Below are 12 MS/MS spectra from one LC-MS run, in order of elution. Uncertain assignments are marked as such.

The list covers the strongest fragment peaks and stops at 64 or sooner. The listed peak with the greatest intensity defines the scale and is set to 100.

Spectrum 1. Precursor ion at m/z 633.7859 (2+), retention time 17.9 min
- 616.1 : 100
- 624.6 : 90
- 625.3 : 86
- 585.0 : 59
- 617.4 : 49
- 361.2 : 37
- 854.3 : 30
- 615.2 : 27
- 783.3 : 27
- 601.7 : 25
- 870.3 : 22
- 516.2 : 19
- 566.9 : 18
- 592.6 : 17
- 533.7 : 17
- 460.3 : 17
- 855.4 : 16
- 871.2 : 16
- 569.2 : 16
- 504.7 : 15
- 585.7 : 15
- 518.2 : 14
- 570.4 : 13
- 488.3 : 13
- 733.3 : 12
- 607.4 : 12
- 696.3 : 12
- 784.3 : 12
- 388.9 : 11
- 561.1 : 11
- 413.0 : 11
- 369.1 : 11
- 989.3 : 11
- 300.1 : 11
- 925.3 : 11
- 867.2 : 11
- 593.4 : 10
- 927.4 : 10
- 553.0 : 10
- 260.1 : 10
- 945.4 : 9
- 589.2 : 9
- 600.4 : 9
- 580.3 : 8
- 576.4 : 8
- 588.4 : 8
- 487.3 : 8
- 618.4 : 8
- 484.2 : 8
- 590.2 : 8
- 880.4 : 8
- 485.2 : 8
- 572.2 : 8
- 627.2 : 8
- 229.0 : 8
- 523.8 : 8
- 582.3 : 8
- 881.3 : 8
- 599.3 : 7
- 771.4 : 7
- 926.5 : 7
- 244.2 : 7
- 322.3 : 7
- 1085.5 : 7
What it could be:
  SPDIASASTDM(ox)R (confident)
Mods: oxidation on M11
Calculated monoisotopic mass: 1265.5558 Da
Error: +1.2 ppm
Protein match: Cordon-bleu protein-like 1 (Cobll1, Q3UMF0)
Position in protein: 521-532
Order not shown by the fragments: S1-D3, A7-D10, M11-R12
Peak annotations:
322.3 y2 +M(ox)R
696.3 y6
783.3 y7 +S
854.3 y8 +A
300.1 b3 +SPD
413.0 b4 +I
484.2 b5 +A
945.4 b10
927.4 b10-H2O
624.6 p-H2O 2+
784.3 y7 13C
855.4 y8 13C

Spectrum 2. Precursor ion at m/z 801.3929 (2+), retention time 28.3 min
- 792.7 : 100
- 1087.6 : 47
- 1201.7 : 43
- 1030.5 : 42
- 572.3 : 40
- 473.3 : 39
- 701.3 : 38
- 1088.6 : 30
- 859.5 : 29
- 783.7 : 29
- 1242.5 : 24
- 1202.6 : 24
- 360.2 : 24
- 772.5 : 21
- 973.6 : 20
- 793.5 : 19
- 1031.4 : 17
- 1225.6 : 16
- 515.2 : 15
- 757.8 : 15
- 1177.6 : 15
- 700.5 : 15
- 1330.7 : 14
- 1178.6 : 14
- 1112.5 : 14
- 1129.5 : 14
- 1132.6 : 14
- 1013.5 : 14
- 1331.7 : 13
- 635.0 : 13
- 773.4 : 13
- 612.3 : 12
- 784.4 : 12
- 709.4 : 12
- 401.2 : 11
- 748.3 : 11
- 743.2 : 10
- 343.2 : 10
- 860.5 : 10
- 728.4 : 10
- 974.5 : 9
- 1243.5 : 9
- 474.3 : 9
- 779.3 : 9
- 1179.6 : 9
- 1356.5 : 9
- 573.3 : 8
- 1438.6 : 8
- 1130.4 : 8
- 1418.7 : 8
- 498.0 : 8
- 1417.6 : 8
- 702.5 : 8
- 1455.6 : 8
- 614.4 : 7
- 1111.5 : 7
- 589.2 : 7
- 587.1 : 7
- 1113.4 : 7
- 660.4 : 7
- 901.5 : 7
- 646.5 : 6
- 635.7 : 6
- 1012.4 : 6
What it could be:
  SPSENGGNSAEVLNVK (confident)
Mods: none
Calculated monoisotopic mass: 1600.7693 Da
Error: +1.2 ppm
Protein match: Myosin light chain kinase, smooth muscle (Mylk, Q6PDN3)
Position in protein: 978-993
Order not shown by the fragments: E11-V12
Peak annotations:
360.2 y3 +NVK
473.3 y4 +L
701.3 y6 +EV
772.5 y7 +A
859.5 y8 +S
973.6 y9 +N
1030.5 y10 +G
1087.6 y11 +G
1201.7 y12 +N
1330.7 y13 +E
1417.6 y14 +S
709.4 y14 2+
757.8 y15 2+ +P
401.2 b4
515.2 b5 +N
743.2 b8 +GGN
901.5 b10 +SA
1129.5 b12 +EV
1242.5 b13 +L
1356.5 b14 +N
1455.6 b15 +V
343.2 y3-NH3
1013.5 y10-NH3
612.3 b7-NH3
1012.4 b11-H2O
1111.5 b12-H2O
1112.5 b12-NH3
1225.6 b13-NH3
1438.6 b15-NH3
572.3 y5 or b6
792.7 p-H2O 2+
474.3 y4 13C
702.5 y6 13C
773.4 y7 13C
860.5 y8 13C
974.5 y9 13C
1031.4 y10 13C
1088.6 y11 13C
1113.4 b12-NH3 13C
1130.4 b12 13C
1202.6 y12 13C
1243.5 b13 13C
1331.7 y13 13C
1418.7 y14 13C

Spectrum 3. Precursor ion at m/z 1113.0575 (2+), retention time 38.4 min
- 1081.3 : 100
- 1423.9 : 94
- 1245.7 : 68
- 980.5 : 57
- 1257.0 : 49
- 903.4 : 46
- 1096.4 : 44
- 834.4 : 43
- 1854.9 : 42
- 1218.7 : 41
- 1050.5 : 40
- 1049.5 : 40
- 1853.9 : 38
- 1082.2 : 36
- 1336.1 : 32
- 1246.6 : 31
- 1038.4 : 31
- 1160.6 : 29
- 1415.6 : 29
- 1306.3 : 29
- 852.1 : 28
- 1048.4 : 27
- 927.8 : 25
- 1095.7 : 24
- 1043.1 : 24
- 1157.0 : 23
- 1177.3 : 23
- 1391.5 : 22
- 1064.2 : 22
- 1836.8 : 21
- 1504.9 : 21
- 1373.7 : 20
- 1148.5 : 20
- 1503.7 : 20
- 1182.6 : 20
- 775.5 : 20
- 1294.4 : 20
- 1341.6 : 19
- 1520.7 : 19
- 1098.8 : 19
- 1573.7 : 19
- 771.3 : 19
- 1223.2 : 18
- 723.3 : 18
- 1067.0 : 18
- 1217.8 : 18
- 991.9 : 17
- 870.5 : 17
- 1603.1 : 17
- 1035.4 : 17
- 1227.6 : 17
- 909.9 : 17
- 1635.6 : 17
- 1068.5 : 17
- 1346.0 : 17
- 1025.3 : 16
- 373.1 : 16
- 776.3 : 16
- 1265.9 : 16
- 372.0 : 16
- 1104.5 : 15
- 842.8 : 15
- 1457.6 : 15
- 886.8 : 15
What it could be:
  HTVWQAEQPVSQM(ox)TTLPQK (confident)
Mods: oxidation on M13
Calculated monoisotopic mass: 2224.0947 Da
Error: +2.6 ppm
Protein match: Prostacyclin synthase (Ptgis, O35074)
Position in protein: 316-334
Order not shown by the fragments: H1-Q5, E7-Q8, S11-Q12, M13-L16, P17-K19
Peak annotations:
834.4 y7
1049.5 y9 +SQ
1148.5 y10 +V
1245.7 y11 +P
1573.7 y14 +AEQ
723.3 b6
980.5 b8 +EQ
1391.5 b12
1853.9 b16
1227.6 y11-H2O
1520.7 b13-H2O
1836.8 b16-NH3
1373.7 y12 or b12-H2O
1246.6 y11 13C
1854.9 b16 13C

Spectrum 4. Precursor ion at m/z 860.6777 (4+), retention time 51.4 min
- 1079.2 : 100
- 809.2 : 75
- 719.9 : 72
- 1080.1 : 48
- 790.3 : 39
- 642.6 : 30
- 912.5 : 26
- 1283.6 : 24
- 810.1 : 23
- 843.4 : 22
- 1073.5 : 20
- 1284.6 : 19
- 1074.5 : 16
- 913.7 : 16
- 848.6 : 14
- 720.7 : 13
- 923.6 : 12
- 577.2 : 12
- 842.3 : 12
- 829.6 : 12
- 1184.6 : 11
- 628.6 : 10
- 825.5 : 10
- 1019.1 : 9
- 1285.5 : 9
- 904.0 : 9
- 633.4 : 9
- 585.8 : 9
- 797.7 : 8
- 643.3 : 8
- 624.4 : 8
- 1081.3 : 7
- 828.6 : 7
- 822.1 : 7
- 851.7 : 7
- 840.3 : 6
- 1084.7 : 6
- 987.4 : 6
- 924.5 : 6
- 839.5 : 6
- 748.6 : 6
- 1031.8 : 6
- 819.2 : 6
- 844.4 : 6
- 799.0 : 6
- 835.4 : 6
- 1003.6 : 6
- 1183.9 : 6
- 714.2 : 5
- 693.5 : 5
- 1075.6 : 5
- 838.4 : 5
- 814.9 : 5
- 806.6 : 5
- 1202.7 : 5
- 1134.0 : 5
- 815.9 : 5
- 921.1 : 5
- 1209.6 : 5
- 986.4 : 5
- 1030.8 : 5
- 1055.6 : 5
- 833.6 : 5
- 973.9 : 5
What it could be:
  STNQHVTFASPLPDVTQPPEHPLQENQSNVK (probable)
Mods: none
Calculated monoisotopic mass: 3438.6804 Da
Error: +0.4 ppm
Protein match: Tensin-2 (Tns2, Q8CGB6)
Position in protein: 1092-1122
Order not shown by the fragments: S1-A9, P13-V15, P18-K31
Peak annotations:
809.2 y14 2+
923.6 y16 2+ +TQ
1079.2 y19 2+ +PDV
719.9 y19 3+
986.4 b9
1073.5 b10 +S
585.8 b11 2+ +P
1283.6 b12 +L
642.6 b12 2+
797.7 b15 2+ +PDV
848.6 b16 2+ +T
912.5 b17 2+ +Q
1055.6 b10-H2O
1074.5 b10 13C
1284.6 b12 13C

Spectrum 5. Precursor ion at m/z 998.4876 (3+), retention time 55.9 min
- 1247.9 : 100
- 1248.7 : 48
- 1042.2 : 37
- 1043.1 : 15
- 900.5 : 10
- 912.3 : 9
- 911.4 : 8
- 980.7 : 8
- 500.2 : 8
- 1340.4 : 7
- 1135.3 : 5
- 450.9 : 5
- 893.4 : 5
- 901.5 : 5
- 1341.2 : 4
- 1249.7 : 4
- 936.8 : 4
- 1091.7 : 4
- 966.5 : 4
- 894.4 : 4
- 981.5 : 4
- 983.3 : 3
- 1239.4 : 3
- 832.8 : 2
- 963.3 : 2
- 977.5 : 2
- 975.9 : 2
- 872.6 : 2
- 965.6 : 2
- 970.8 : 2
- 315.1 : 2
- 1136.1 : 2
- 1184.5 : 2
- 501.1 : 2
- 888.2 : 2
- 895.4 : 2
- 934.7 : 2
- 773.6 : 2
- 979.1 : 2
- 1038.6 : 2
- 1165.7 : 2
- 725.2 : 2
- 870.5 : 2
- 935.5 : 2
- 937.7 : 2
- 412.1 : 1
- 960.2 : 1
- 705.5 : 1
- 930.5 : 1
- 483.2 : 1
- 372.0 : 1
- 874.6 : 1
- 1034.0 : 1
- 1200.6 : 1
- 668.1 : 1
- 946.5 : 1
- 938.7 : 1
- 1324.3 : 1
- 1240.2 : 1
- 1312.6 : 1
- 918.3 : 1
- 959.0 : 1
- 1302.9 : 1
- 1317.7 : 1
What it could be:
  DAQGQPQSVPIEGDENEVTVPGLESNRK (probable)
Mods: none
Calculated monoisotopic mass: 2992.4374 Da
Error: +1.2 ppm
Order not shown by the fragments: D1-Q3, G4-Q5, P6-Q7, P10-E12, G13-V20, P21-K28
Peak annotations:
900.5 y8
450.9 y8 2+
872.6 y16 2+
1042.2 y19 2+ +PIE
1091.7 y20 2+ +V
1135.3 y21 2+ +S
1247.9 y23 2+ +PQ
1340.4 y25 2+ +GQ
315.1 b3 +DAQ
500.2 b5 +GQ
911.4 b9
893.4 b9-H2O
980.7 a10
501.1 b5 13C
901.5 y8 13C

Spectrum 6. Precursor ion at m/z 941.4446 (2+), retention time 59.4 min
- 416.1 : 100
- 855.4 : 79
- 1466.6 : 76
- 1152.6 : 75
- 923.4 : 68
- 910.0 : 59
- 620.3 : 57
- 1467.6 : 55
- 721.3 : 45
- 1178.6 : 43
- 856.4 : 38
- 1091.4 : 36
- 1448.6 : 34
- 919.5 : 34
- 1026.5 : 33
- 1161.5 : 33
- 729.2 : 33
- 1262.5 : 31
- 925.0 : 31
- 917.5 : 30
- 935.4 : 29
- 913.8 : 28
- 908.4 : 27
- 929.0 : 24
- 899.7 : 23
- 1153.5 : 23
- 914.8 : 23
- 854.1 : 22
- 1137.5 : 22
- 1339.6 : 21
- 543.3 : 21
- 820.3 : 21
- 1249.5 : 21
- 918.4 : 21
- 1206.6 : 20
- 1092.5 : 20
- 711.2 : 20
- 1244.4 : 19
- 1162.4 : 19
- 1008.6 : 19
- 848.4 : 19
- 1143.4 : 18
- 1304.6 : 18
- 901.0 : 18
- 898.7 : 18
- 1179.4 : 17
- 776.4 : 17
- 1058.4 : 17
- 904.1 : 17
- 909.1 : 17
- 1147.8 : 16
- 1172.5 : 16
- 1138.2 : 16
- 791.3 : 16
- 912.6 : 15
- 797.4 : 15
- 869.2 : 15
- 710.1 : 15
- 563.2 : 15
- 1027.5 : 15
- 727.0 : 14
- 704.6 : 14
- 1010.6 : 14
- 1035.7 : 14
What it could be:
  DSLETSASGVDVTGFPSGR (confident)
Mods: none
Calculated monoisotopic mass: 1880.8752 Da
Error: -0.3 ppm
Protein match: Aggrecan core protein (Acan, Q61282)
Position in protein: 1153-1171
Order not shown by the fragments: D1-S6, P16-R19
Peak annotations:
416.1 y4
563.2 y5 +F
620.3 y6 +G
721.3 y7 +T
820.3 y8 +V
935.4 y9 +D
1091.4 y11 +GV
1178.6 y12 +S
1249.5 y13 +A
791.3 b8
848.4 b9 +G
1161.5 b12 +VDV
1262.5 b13 +T
1466.6 b15 +GF
1143.4 b12-H2O
1244.4 b13-H2O
1448.6 b15-H2O
1092.5 y11 13C
1162.4 b12 13C
1179.4 y12 13C
1467.6 b15 13C

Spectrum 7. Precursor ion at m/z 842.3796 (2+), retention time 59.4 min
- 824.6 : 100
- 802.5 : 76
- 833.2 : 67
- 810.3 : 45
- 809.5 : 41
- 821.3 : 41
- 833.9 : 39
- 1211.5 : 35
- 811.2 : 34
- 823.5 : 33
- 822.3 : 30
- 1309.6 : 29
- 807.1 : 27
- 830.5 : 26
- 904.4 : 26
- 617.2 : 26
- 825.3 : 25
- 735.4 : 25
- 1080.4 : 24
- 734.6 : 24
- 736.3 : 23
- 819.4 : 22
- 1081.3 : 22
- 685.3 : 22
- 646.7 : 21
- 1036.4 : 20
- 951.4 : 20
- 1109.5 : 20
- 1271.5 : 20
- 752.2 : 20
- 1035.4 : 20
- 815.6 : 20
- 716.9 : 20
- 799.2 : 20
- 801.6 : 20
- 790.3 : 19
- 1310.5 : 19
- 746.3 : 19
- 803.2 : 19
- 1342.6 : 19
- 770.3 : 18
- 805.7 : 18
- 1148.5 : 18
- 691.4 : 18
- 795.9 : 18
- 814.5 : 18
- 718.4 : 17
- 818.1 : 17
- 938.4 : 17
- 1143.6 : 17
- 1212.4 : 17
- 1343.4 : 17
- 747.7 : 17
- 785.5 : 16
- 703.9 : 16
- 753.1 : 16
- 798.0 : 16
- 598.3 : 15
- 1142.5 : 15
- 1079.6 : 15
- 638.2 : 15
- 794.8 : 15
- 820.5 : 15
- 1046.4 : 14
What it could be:
  STGGGLMEEMNAM(ox)LAR (likely)
  STGGGLMEEM(ox)NAMLAR (unlikely)
Protein match: Vasodilator-stimulated phosphoprotein (Vasp, P70460)
Position in protein: 254-269
Peak annotations for the leading candidate:
691.4 y6
951.4 y8 +EM
1080.4 y9 +E
1211.5 y10 +M
833.2 p-H2O 2+
1212.4 y10 13C

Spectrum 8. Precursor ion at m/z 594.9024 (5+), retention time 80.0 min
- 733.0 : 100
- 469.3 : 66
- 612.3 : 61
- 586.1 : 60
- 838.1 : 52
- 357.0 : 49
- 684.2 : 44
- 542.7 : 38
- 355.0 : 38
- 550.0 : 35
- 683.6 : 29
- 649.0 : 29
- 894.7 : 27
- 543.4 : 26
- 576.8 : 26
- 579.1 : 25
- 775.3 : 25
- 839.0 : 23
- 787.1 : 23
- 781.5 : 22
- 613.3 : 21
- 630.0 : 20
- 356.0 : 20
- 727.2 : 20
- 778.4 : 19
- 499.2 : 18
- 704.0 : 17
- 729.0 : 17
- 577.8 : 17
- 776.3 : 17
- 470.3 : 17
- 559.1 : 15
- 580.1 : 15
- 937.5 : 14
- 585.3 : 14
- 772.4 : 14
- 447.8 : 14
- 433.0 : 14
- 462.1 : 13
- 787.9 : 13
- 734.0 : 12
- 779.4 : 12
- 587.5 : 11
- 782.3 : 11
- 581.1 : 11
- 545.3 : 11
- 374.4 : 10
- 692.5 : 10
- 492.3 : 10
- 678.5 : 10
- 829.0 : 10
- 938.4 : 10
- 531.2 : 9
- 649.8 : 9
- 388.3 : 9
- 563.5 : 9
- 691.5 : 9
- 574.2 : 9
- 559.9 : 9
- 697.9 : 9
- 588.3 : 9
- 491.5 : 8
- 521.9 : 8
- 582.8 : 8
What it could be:
  DHVFIYFTDHGATGILVFPNDDLHVK (probable)
Mods: none
Calculated monoisotopic mass: 2969.4712 Da
Error: +1.5 ppm
Protein match: Legumain (Lgmn, O89017)
Position in protein: 141-166
Order not shown by the fragments: D1-F4, F7-I15, V17-F18, P19-K26
Peak annotations:
937.5 y8
469.3 y8 2+
733.0 y20 3+
499.2 b4
612.3 b5 +I
775.3 b6 +Y
388.3 b6 2+
838.1 b15 2+
894.7 b16 2+ +L
613.3 b5 13C
938.4 y8 13C

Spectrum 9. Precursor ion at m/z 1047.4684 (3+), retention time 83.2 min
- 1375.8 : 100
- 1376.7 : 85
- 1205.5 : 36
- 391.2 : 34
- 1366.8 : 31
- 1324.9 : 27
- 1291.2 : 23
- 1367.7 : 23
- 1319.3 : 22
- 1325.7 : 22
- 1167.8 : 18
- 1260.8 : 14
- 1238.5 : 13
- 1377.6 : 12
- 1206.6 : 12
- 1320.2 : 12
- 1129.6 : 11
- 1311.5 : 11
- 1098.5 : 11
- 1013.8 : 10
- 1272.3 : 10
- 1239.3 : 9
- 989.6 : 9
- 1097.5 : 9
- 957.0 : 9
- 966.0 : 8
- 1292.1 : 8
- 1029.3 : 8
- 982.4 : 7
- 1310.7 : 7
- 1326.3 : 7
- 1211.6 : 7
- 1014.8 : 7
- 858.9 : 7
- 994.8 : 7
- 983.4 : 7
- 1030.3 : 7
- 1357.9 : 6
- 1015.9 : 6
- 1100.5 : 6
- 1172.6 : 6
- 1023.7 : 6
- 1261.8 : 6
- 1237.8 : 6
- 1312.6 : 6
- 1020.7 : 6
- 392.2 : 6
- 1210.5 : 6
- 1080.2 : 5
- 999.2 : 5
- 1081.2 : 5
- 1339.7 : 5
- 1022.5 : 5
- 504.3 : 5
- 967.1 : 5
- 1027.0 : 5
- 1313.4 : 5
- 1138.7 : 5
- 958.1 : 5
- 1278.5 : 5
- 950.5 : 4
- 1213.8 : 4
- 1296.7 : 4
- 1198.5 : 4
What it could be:
  TDC(cam)HGGM(ox)SGTIYEYGALTIDGEEYIPFK (probable)
Mods: carbamidomethylation on C3 and oxidation on M7
Calculated monoisotopic mass: 3139.3791 Da
Error: +1.4 ppm
Protein match: Glutathione peroxidase 3 (Gpx3, P46412)
Position in protein: 30-57
Order not shown by the fragments: T1-L17, G21-Y24, P26-K28
Peak annotations:
391.2 y3 +PFK
504.3 y4 +I
982.4 y8
1097.5 y9 +D
1210.5 y10 +I
1311.5 y11 +T
966.0 b18 2+
1022.5 b19 2+ +I
1319.3 b24 2+
1375.8 b25 2+ +I
1278.5 b12-H2O
957.0 b18-H2O 2+
1366.8 b25-H2O 2+
1013.8 y27 3+ or b19-H2O 2+
392.2 y3 13C
1312.6 y11 13C

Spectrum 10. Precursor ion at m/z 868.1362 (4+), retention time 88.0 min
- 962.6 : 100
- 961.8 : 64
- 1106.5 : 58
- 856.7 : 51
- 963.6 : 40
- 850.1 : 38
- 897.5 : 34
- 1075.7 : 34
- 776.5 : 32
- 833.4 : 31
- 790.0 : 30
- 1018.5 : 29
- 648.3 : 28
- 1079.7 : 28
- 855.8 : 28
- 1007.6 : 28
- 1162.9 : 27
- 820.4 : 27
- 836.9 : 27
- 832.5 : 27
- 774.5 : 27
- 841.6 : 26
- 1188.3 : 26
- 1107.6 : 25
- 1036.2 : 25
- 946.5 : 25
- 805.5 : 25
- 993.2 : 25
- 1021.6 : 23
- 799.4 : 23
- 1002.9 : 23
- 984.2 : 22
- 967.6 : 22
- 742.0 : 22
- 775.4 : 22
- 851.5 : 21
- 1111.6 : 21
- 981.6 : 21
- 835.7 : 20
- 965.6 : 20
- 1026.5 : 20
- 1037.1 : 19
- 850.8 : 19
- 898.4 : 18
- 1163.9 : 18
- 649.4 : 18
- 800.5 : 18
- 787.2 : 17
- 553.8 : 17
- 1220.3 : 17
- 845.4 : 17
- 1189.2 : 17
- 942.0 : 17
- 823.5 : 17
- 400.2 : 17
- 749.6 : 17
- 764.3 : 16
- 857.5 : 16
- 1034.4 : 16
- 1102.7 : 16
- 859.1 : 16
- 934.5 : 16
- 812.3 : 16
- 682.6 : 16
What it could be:
  ADYQAVDDEIEANIEEIDANEEDIDDGFRR (probable)
Mods: none
Calculated monoisotopic mass: 3468.5077 Da
Error: +2.3 ppm
Order not shown by the fragments: A1-V6, D7-A12, E16-I17, D18-R30
Peak annotations:
776.5 y13 2+
897.5 y15 2+ +EI
961.8 y16 2+ +E
1018.5 y17 2+ +I
1075.7 y18 2+ +N
648.3 b6

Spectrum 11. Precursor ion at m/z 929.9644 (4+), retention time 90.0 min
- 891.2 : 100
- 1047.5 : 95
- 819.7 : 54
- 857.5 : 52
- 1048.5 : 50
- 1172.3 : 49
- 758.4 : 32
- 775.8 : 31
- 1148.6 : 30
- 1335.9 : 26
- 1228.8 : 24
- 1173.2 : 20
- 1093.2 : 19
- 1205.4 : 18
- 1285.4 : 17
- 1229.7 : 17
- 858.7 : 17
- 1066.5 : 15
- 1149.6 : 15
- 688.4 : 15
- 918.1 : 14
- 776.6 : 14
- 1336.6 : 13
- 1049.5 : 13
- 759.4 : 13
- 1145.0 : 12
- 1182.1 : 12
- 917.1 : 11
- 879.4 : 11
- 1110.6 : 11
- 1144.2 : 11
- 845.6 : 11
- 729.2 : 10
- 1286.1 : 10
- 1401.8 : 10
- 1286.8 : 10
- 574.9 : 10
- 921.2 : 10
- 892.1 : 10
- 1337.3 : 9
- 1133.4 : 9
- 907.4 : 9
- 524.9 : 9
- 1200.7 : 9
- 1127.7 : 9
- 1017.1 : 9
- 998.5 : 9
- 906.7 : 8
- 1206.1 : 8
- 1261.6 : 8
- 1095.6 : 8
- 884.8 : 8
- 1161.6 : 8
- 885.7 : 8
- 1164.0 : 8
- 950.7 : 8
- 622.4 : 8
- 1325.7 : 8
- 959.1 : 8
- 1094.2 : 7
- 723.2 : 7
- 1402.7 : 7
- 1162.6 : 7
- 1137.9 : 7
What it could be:
  GSTSHSLPYESSISTALEHTVSALLTPAEQTSTWK (probable)
Mods: none
Calculated monoisotopic mass: 3715.8217 Da
Error: +1.8 ppm
Protein match: Apolipoprotein B-100 (Apob, E9Q414)
Position in protein: 1949-1983
Order not shown by the fragments: G1-S11, S12-V21, E29-Q30, S32-K35
Peak annotations:
622.4 y5
879.4 y7 +EQ
950.7 y8 +A
1047.5 y9 +P
1148.6 y10 +T
574.9 y10 2+
1261.6 y11 +L
1286.1 y24 2+
1093.2 b21 2+
729.2 b21 3+
758.4 b22 3+ +S
1172.3 b23 2+ +A
1228.8 b24 2+ +L
819.7 b24 3+
1285.4 b25 2+ +L
857.5 b25 3+
1335.9 b26 2+ +T
891.2 b26 3+
1066.5 b31 3+
1127.7 b22-H2O 2+
1048.5 y9 13C
1149.6 y10 13C

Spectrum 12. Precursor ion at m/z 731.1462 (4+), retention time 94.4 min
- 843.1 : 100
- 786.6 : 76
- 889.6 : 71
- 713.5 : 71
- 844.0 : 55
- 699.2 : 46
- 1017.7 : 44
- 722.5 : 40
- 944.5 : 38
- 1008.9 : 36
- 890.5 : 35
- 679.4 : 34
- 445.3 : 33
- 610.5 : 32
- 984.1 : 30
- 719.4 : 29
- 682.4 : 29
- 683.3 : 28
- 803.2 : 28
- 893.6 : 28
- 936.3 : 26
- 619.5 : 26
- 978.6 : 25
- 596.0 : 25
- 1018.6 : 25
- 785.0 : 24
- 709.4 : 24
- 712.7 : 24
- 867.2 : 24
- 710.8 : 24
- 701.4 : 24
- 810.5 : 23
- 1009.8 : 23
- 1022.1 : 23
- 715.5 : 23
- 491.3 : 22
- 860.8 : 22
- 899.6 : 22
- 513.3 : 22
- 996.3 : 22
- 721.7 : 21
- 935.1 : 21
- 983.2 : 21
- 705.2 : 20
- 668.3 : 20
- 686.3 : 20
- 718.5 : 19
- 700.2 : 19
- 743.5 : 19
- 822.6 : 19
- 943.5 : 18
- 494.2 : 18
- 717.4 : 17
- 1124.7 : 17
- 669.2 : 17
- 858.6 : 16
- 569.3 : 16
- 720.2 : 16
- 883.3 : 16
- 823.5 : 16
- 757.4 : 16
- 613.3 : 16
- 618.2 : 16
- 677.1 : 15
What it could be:
  LNDILLQLNSLISSVQEHGNSLDAISK (probable)
Mods: none
Calculated monoisotopic mass: 2920.5506 Da
Error: +1.8 ppm
Protein match: Macrophage scavenger receptor types I and II (Msr1, P30204)
Position in protein: 156-182
Order not shown by the fragments: L1-L5, L8-S10, V15-K27
Peak annotations:
699.2 y13 2+
786.6 y15 2+ +SS
843.1 y16 2+ +I
899.6 y17 2+ +L
569.3 b5
682.4 b6 +L
810.5 b7 +Q
1124.7 b10 +LNS
719.4 b13 2+ +LIS

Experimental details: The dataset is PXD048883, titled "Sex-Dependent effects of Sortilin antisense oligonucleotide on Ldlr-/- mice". The sample is from Mus musculus. Conditions of this sample: material: aortic arch; genotype: Ldlr knockout; medium: high-fat diet; time: 15 weeks of treatment; treatment: control antisense oligonucleotide (ASO-CT). Protein digestion was performed with trypsin. Fragmentation by CID; spectra measured on Orbitrap Fusion Lumos. Expect fragment mass errors of up to 0.5 m/z.